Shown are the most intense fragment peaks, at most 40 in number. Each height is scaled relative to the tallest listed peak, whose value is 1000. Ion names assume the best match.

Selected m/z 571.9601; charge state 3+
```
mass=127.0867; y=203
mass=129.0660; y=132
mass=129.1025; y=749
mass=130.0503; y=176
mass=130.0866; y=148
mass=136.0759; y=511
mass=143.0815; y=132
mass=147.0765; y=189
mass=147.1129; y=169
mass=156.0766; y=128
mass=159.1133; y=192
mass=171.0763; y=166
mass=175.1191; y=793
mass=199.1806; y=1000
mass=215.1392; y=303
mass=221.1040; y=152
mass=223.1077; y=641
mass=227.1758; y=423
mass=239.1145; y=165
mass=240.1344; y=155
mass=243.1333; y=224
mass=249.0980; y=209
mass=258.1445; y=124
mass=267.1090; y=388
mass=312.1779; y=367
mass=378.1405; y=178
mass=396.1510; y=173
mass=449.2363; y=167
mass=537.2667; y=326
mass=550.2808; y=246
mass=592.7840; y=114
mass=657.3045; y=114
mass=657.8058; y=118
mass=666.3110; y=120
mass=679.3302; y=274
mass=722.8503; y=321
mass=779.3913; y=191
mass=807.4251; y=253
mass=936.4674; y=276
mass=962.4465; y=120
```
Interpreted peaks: none
Proposed sequence: none found

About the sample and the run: The digestion used trypsin. Fragmentation by HCD.